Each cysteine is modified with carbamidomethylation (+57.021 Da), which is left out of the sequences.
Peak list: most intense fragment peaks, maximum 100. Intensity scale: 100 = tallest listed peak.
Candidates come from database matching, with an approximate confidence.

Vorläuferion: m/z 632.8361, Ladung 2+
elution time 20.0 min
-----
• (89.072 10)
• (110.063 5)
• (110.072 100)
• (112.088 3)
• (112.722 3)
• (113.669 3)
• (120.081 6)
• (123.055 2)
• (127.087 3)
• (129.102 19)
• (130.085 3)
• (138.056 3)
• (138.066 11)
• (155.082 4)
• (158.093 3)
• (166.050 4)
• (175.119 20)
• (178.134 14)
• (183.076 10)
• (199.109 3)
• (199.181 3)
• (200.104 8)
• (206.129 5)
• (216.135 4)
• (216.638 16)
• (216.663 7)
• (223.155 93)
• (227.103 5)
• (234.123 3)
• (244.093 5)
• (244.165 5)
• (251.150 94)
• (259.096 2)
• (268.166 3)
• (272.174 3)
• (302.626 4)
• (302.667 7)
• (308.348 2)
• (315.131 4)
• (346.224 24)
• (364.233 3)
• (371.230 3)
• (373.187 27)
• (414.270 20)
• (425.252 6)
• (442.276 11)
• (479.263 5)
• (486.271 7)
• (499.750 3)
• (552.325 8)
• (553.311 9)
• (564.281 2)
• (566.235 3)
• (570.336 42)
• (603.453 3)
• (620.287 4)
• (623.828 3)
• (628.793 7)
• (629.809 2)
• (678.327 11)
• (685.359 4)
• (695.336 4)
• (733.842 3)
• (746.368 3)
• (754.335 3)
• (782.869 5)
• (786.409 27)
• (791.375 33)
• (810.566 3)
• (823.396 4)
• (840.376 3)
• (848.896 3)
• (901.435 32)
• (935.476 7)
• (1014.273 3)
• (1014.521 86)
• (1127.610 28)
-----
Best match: HLLDTDQPVAR
Est. probability: 99%
Runners-up: -
Calculated monoisotopic mass: 1263.6571 Da
Share of listed intensity explained: 64%
Backbone bonds with an ion: 8 of 10
Order not fixed by the main ion series: P8-A10
Interpreted peaks: {"imm(H)": 110.07, "b2": 251.15, "a2": 223.16, "y9": 1014.52, "y5": 570.34, "y8": 901.44, "y10": 1127.61, "y7": 786.41, "b3-H2O": 346.22, "y1": 175.12, "y4": 442.28, "y5-NH3": 553.31, "y4-NH3": 425.25, "b4": 479.26, "DQ internal": 244.09, "b6": 695.34, "y6": 685.36, "b7": 823.40, "imm(R-NH3)": 112.09, "b3": 364.23, "precursor-H2O++": 623.83, "y1-NH3": 158.09, "PVA internal": 268.17}

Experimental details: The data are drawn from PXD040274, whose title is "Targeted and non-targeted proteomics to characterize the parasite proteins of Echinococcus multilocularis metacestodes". The sample originates from Echinococcus multilocularis. Conditions of this sample: material: metacestode vesicle tissue; method: nanoLC C18, Q Exactive, data-dependent label-free. enzyme=trypsin. For these spectra the fragmentation method was HCD.